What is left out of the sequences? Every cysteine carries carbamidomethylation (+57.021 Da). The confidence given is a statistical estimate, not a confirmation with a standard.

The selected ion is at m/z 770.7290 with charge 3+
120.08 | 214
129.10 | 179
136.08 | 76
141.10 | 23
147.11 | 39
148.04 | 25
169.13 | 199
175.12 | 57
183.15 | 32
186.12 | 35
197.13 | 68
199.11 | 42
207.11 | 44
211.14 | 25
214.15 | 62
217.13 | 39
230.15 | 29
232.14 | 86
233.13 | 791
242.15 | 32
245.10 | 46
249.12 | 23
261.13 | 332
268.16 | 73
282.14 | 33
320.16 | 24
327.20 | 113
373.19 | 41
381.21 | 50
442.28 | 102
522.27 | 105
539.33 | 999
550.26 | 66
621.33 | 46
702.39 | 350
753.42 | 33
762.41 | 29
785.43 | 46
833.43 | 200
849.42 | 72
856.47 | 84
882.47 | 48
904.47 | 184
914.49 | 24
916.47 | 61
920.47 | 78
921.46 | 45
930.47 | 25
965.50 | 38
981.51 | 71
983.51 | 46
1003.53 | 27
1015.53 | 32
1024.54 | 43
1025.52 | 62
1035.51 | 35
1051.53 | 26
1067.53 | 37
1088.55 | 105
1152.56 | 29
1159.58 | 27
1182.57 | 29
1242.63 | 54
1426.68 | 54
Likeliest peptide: M(ox)IPTKPM(ox)VVETFAMYPPLGR
Conf.: 90%
Alternatives: M(ox)IPTKPMVVETFAM(ox)YPPLGR [5%]
The fragments leave the site open.
Modified residues: oxidation on M1 and oxidation on M7
Calculated monoisotopic mass: 2309.1622 Da
Backbone bonds with an ion: 10 of 19
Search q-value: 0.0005
Precursor neutral mass: 2309.165 Da
Peak labels for the first candidate: {"539.33": "y5", "233.13": "a2", "702.39": "y6", "261.13": "b2", "120.08": "Imm-F", "833.43": "y7", "904.47": "y8", "327.20": "int PTK", "442.28": "y4", "232.14": "y2", "136.08": "Imm-Y", "268.16": "int PLG", "197.13": "b2-CH4SO", "1025.52": "y18 2+", "175.12": "y1", "245.10": "int PM(ox)", "199.11": "int PT", "373.19": "int KPM(ox)", "183.15": "int IP-CO", "230.15": "int TK", "1051.53": "y9", "930.47": "b8", "211.14": "int IP", "320.16": "int TFA", "249.12": "int TF"}

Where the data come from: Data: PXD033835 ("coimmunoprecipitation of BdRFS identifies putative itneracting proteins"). Sample species: Brachypodium distachyon. Experimental condition: material: leaf; health: healthy; extract: co-immunoprecipitation eluate, in-gel trypsin digest. Digest: trypsin. MS/MS acquired on Q Exactive HF. Where isotope peaks gave a fragment's charge, it was converted to its singly charged m/z.